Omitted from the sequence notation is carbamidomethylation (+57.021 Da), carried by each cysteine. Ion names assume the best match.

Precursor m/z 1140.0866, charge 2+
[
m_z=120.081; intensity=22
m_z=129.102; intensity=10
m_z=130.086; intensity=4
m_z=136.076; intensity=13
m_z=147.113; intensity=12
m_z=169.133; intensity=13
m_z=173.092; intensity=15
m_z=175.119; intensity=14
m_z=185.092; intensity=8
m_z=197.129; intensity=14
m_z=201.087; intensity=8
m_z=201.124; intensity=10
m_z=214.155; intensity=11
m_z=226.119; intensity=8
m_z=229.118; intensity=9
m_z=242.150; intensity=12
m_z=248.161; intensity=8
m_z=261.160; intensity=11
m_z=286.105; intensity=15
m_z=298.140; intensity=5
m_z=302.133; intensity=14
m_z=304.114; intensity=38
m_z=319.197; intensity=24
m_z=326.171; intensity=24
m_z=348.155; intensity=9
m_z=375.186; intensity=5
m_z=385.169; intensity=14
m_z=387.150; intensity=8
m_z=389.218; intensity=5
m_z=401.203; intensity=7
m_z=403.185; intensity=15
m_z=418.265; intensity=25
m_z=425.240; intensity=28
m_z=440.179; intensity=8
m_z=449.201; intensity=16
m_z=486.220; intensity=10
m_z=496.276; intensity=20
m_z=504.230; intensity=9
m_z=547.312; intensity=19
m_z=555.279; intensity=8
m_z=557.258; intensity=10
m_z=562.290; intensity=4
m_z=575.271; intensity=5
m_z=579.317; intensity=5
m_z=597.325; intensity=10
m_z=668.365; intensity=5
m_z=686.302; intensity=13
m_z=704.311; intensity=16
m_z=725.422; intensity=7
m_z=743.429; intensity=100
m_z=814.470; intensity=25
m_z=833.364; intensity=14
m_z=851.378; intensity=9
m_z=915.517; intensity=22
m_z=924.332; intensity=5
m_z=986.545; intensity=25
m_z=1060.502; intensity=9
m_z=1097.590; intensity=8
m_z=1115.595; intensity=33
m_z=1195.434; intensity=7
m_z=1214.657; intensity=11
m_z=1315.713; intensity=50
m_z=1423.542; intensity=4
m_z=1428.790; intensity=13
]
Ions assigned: 147.113 y1, 248.161 y2, 319.197 y3, 418.265 y4, 547.312 y5, 743.429 y7, 814.470 y8, 915.517 y9, 986.545 y10, 1115.595 y11, 1214.657 y12, 1315.713 y13, 1428.790 y14, 304.114 b3, 403.185 b4, 504.230 b5, 575.271 b6, 704.311 b7, 851.378 b8, 129.102 y1-18, 130.086 y1-17, 725.422 y7-18, 1097.590 y11-18, 286.105 b3-18, 385.169 b4-18, 486.220 b5-18, 557.258 b6-18, 686.302 b7-18, 833.364 b8-18, 375.186 a4, 169.133 internal PV-28, 173.092 internal TA, 197.129 internal PV, 201.087 internal AE, 201.124 internal VT, 229.118 internal VE, 261.160 internal FI, 302.133 internal SDV, 326.171 internal PVE, 348.155 internal AEF, 401.203 internal VTAE, 425.240 internal PVEV, 449.201 internal TAEF, 496.276 internal PVEVA, 597.325 internal PVEVAT, 120.081 F immonium
Best hit: TSDVTAEFITVEATAPVEVATK [0.99]
Mods: none; Calculated monoisotopic mass: 2278.1580 Da; Mass error: +0.3 ppm; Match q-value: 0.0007; Protein match: SFRICE_023129 (SFRICE_023129, A0A2H1W6M4); Protein positions: 1062-1083; Species: Spodoptera frugiperda; Order not fixed by the main ion series: T1-D3, P16-V17

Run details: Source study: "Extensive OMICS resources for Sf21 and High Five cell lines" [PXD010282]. Species in the dataset: Spodoptera frugiperda and Trichoplusia ni. The protease here was trypsin. Fragment m/z values are singly charged equivalents where a charge could be assigned, and as recorded otherwise.